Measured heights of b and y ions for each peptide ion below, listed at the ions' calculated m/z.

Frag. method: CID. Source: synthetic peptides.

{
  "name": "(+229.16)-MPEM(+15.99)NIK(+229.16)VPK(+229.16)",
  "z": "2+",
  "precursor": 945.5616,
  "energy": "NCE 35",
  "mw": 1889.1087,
  "ions": [[361.211, 23, "b1+"], [376.276, 13, "y1+"], [458.263, 3, "b2+"], [473.328, 100, "y2+"], [572.397, 13, "y3+"], [587.306, 8, "b3+"], [652.412, 8, "y7++"], [659.867, 16, "b7++"], [709.401, 11, "b8++"], [734.341, 6, "b4+"], [757.927, 4, "b9++"], [765.460, 62, "y9++"], [848.384, 10, "b5+"], [929.655, 11, "y4+"], [961.468, 4, "b6+"], [1042.739, 8, "y5+"], [1303.817, 8, "y7+"], [1318.726, 11, "b7+"], [1417.795, 58, "b8+"], [1514.848, 1, "b9+"], [1529.913, 22, "y9+"]]
}

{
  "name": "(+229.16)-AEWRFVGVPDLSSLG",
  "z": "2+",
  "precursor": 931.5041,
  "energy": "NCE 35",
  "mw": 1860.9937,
  "ions": [[301.207, 1, "b1+"], [430.250, 7, "b2+"], [538.298, 3, "b7++"], [587.832, 10, "b8++"], [616.329, 2, "b3+"], [636.359, 2, "b9++"], [688.351, 13, "y7+"], [693.872, 100, "b10++"], [750.414, 10, "b11++"], [772.430, 4, "b4+"], [781.404, 1, "y14++"], [787.420, 1, "y8+"], [793.930, 26, "b12++"], [837.446, 32, "b13++"], [844.441, 2, "y9+"], [893.988, 29, "b14++"], [919.499, 1, "b5+"], [1018.567, 8, "b6+"], [1075.589, 6, "b7+"], [1090.578, 1, "y11+"], [1174.657, 38, "b8+"], [1246.679, 2, "y12+"], [1386.737, 3, "b10+"], [1432.758, 7, "y13+"], [1499.821, 2, "b11+"], [1561.801, 2, "y14+"], [1586.853, 1, "b12+"]]
}

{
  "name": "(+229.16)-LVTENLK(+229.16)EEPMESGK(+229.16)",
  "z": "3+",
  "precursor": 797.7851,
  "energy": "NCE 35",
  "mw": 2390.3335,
  "ions": [[343.254, 8, "b1+"], [376.276, 3, "y1+"], [433.297, 4, "y2+"], [439.236, 1, "y6++"], [442.323, 6, "b2+"], [520.329, 13, "y3+"], [543.370, 2, "b3+"], [628.903, 17, "b7++"], [649.372, 7, "y4+"], [672.413, 6, "b4+"], [693.424, 21, "b8++"], [746.908, 9, "y9++"], [757.945, 100, "b9++"], [780.412, 5, "y5+"], [786.456, 6, "b5+"], [806.472, 3, "b10++"], [860.471, 10, "y11++"], [871.992, 6, "b11++"], [877.465, 48, "y6+"], [899.540, 4, "b6+"], [924.992, 3, "y12++"], [936.513, 9, "b12++"], [975.516, 20, "y13++"], [980.029, 5, "b13++"], [1006.508, 10, "y7+"], [1008.540, 3, "b14++"], [1025.051, 26, "y14++"], [1135.550, 8, "y8+"], [1385.840, 1, "b8+"], [1514.883, 4, "b9+"]]
}

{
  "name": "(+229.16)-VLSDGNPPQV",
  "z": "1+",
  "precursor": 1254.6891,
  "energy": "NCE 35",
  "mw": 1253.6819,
  "ions": [[440.250, 13, "y4+"], [442.323, 5, "b2+"], [529.355, 4, "b3+"], [644.382, 43, "b4+"], [701.403, 7, "b5+"], [813.374, 1, "y8+"], [815.446, 100, "b6+"], [912.499, 16, "b7+"], [926.458, 3, "y9+"], [1009.552, 1, "b8+"], [1137.610, 22, "b9+"]]
}

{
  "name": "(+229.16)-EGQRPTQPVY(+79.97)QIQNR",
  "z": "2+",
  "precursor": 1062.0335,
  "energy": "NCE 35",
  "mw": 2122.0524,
  "ions": [[359.213, 8, "b1+"], [416.234, 4, "b2+"], [417.220, 5, "y3+"], [530.305, 14, "y4+"], [544.293, 13, "b3+"], [549.261, 2, "y8++"], [562.307, 2, "b8++"], [613.290, 3, "y9++"], [658.363, 52, "y5+"], [663.814, 2, "y10++"], [700.394, 66, "b4+"], [712.340, 5, "y11++"], [733.356, 5, "b10++"], [790.391, 2, "y12++"], [797.447, 7, "b5+"], [853.927, 6, "b12++"], [854.420, 10, "y13++"], [882.931, 78, "y14++"], [898.494, 29, "b6+"], [901.393, 11, "y6+"], [917.956, 18, "b13++"], [974.978, 27, "b14++"], [1000.461, 40, "y7+"], [1026.553, 100, "b7+"], [1097.514, 62, "y8+"], [1123.606, 3, "b8+"], [1222.674, 13, "b9+"], [1225.573, 3, "y9+"], [1326.620, 13, "y10+"], [1423.673, 55, "y11+"], [1465.704, 9, "b10+"], [1579.774, 4, "y12+"], [1593.762, 9, "b11+"], [1706.846, 8, "b12+"], [1707.833, 5, "y13+"], [1764.854, 17, "y14+"], [1834.905, 5, "b13+"], [1948.948, 8, "b14+"]]
}

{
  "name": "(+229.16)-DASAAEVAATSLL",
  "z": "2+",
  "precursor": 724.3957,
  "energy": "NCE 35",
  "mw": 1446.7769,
  "ions": [[575.340, 50, "y6+"], [645.341, 100, "b5+"], [674.408, 100, "y7+"], [774.383, 50, "b6+"], [873.452, 100, "b7+"], [944.489, 50, "b8+"], [1015.526, 50, "b9+"]]
}

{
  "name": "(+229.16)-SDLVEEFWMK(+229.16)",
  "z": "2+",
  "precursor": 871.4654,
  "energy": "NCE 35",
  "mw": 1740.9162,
  "ions": [[317.202, 4, "b1+"], [376.276, 22, "y1+"], [432.229, 56, "b2+"], [507.316, 23, "y2+"], [545.313, 31, "b3+"], [644.382, 27, "b4+"], [693.396, 32, "y3+"], [773.424, 38, "b5+"], [840.464, 100, "y4+"], [902.467, 36, "b6+"], [969.507, 30, "y5+"], [1049.535, 31, "b7+"], [1098.549, 40, "y6+"], [1197.618, 22, "y7+"], [1235.615, 16, "b8+"], [1310.702, 35, "y8+"], [1366.655, 15, "b9+"], [1425.729, 7, "y9+"]]
}

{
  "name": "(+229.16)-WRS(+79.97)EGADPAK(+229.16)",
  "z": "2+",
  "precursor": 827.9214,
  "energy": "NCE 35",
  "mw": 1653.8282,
  "ions": [[376.276, 14, "y1+"], [416.250, 2, "b1+"], [498.729, 2, "b6++"], [544.366, 100, "y3+"], [556.242, 1, "b7++"], [572.351, 4, "b2+"], [640.287, 2, "b9++"], [659.393, 3, "y4+"], [730.430, 8, "y5+"], [787.451, 21, "y6+"], [868.392, 3, "b4+"], [916.494, 3, "y7+"], [996.450, 3, "b6+"], [1083.492, 1, "y8+"], [1111.477, 68, "b7+"], [1279.567, 2, "b9+"]]
}

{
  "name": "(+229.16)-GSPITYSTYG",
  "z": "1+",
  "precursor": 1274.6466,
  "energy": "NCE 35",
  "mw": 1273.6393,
  "ions": [[374.224, 12, "b2+"], [471.276, 3, "b3+"], [584.361, 51, "b4+"], [685.408, 66, "b5+"], [691.293, 1, "y6+"], [804.377, 10, "y7+"], [848.472, 93, "b6+"], [901.430, 11, "y8+"], [935.504, 86, "b7+"], [988.462, 3, "y9+"], [1036.551, 87, "b8+"], [1199.615, 100, "b9+"]]
}

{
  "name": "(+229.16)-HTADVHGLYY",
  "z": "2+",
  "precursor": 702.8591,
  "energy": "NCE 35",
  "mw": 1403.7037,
  "ions": [[345.145, 6, "y2+"], [367.229, 1, "b1+"], [445.738, 18, "b6++"], [458.229, 3, "y3+"], [468.277, 2, "b2+"], [474.248, 80, "b7++"], [515.250, 4, "y4+"], [530.790, 100, "b8++"], [539.314, 5, "b3+"], [612.322, 89, "b9++"], [652.309, 9, "y5+"], [654.341, 51, "b4+"], [751.377, 23, "y6+"], [753.409, 20, "b5+"], [890.468, 15, "b6+"], [937.441, 2, "y8+"], [947.490, 3, "b7+"], [1038.489, 2, "y9+"], [1060.574, 3, "b8+"]]
}

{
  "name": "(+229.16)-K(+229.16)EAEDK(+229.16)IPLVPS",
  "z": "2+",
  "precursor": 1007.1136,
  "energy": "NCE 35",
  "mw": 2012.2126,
  "ions": [[587.428, 2, "b1+"], [694.921, 11, "b6++"], [716.471, 2, "b2+"], [751.463, 22, "b7++"], [799.990, 5, "b8++"], [856.532, 34, "b9++"], [906.066, 100, "b10++"], [916.550, 2, "b4+"], [954.592, 2, "b11++"], [982.650, 3, "y7+"], [1031.577, 12, "b5+"], [1388.835, 1, "b6+"], [1501.919, 5, "b7+"]]
}

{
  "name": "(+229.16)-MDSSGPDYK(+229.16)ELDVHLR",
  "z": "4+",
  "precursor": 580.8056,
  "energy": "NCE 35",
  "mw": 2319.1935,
  "ions": [[175.119, 5, "y1+"], [213.135, 14, "y3++"], [213.791, 1, "y5+++"], [251.485, 2, "y6+++"], [262.669, 12, "y4++"], [288.203, 10, "y2+"], [320.182, 4, "y5++"], [361.211, 4, "b1+"], [376.724, 26, "y6++"], [413.585, 5, "y8+++"], [425.262, 32, "y3+"], [441.246, 5, "y7++"], [467.940, 33, "y9+++"], [476.238, 24, "b2+"], [506.282, 6, "y10+++"], [524.330, 43, "y4+"], [538.633, 99, "y11+++"], [557.640, 60, "y12+++"], [563.270, 26, "b3+"], [615.662, 8, "y14+++"], [619.875, 56, "y8++"], [639.357, 100, "y5+"], [650.302, 48, "b4+"], [654.004, 2, "y15+++"], [678.340, 16, "b14+++"], [701.406, 44, "y9++"], [707.323, 83, "b5+"], [716.035, 15, "b15+++"], [720.366, 40, "b9++"], [752.441, 31, "y6+"], [758.920, 39, "y10++"], [784.887, 99, "b10++"], [807.446, 47, "y11++"], [835.957, 16, "y12++"], [841.429, 8, "b11++"], [879.473, 3, "y13++"], [881.484, 27, "y7+"], [898.943, 43, "b12++"], [919.403, 26, "b7+"], [948.477, 8, "b13++"]]
}

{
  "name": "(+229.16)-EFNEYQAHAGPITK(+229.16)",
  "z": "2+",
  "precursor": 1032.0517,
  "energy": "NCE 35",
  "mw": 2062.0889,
  "ions": [[359.213, 10, "b1+"], [376.276, 24, "y1+"], [477.323, 16, "y2+"], [506.281, 7, "b2+"], [576.340, 5, "y9++"], [590.407, 4, "y3+"], [620.324, 16, "b3+"], [660.315, 2, "b9++"], [687.460, 25, "y4+"], [688.825, 14, "b10++"], [737.352, 2, "b11++"], [744.482, 63, "y5+"], [749.367, 37, "b4+"], [779.415, 4, "y12++"], [793.894, 7, "b12++"], [815.519, 53, "y6+"], [844.418, 7, "b13++"], [852.949, 42, "y13++"], [912.430, 100, "b5+"], [952.578, 73, "y7+"], [1040.489, 34, "b6+"], [1111.526, 54, "b7+"], [1151.673, 7, "y9+"], [1248.585, 52, "b8+"], [1314.737, 18, "y10+"], [1319.622, 35, "b9+"], [1376.643, 19, "b10+"], [1443.779, 8, "y11+"], [1557.822, 4, "y12+"], [1586.780, 5, "b12+"], [1687.828, 6, "b13+"], [1704.891, 6, "y13+"]]
}